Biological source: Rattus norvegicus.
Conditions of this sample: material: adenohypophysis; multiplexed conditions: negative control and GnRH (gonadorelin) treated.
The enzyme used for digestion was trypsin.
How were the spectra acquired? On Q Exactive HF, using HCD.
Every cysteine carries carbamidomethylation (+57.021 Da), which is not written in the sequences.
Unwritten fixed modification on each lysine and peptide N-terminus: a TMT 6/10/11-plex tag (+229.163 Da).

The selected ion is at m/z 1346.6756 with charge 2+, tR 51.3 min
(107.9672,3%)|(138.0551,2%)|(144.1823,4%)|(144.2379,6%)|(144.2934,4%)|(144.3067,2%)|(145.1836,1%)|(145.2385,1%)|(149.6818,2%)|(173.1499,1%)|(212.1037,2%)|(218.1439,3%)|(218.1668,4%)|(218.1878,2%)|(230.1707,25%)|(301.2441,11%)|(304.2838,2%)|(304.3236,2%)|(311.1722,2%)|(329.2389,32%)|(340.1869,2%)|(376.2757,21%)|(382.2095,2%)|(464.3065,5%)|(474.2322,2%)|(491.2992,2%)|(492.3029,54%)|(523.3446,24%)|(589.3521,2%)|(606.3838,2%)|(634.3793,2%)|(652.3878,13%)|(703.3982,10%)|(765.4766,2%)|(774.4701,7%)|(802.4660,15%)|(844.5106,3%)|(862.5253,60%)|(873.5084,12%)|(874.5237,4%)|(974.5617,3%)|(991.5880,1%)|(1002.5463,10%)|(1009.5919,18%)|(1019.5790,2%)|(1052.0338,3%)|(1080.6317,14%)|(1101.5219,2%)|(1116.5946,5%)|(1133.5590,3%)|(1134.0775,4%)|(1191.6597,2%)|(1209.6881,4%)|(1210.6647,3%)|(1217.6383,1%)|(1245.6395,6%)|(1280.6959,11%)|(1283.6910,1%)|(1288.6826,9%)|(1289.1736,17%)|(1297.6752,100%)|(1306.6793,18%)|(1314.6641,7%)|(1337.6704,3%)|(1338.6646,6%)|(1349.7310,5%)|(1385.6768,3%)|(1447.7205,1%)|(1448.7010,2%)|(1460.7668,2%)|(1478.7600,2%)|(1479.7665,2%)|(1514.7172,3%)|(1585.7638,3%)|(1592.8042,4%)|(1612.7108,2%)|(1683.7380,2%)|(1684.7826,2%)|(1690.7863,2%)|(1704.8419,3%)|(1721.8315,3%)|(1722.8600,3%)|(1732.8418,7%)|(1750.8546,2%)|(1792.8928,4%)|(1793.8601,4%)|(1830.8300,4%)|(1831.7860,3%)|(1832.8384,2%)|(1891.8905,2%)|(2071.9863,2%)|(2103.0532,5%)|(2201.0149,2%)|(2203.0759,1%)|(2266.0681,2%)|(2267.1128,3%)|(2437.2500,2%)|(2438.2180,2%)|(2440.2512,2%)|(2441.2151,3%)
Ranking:
1. VYPNVAENES(+79.97)AEAFPLEFK 0.99
PTMs: phosphorylation on S10; Elemental formula: C115[13C]8H185N24[15N]2O39P; Theoretical neutral mass: 2691.3239 Da; Precursor mass error: +4.7 ppm; Cleavages seen: 18 of 18; Source protein: Pro-opiomelanocortin (Pomc, P01194); Location: 145-163; Precursor neutral mass: 2691.337 Da; Residues the ladder does not order: none
Assignments: 1297.6752 precursor-H3PO4++, 862.5253 y5, 492.3029 b2, 329.2389 b1, 230.1707 cleaved tag, 523.3446 y2, 376.2757 y1, 1009.5919 y6, 802.4660 b5, 1080.6317 y7, 652.3878 y3, 873.5084 b6, 301.2441 a1, 1280.6959 y9, 703.3982 b4, 1002.5463 b7, 1314.6641 b10-H3PO4, 1732.8418 b14-H3PO4, 774.4701 a5, 1245.6395 b9, 1349.7310 y10-H3PO4, 2103.0532 y17-H3PO4, 1116.5946 b8, 464.3065 a2, 1209.6881 y8, 1830.8300 b14, 1592.8042 y12-H3PO4, 1792.8928 y14-H3PO4, 1385.6768 b11-H3PO4, 1514.7172 b12-H3PO4, 1052.0338 y17-H3PO4++, 1585.7638 b13-H3PO4, 1721.8315 y13-H3PO4, 1337.6704 precursor-H2O++, 1133.5590 y18-H3PO4++, 844.5106 y5-H2O, 1479.7665 y11-H3PO4 isotope, 1612.7108 b12, 1478.7600 y11-H3PO4, 2201.0149 y17, 1683.7380 b13, 212.1037 PN internal, 765.4766 y4, 340.1869 PLE internal, 634.3793 y3-H2O, 382.2095 PNVA internal, 1690.7863 y12, 1191.6597 y8-H2O, 311.1722 PNV internal, 2071.9863 b17-H3PO4, 589.3521 b3, 474.2322 YPNV internal, 1217.6383 a9, 991.5880 y6-H2O, 1447.7205 y10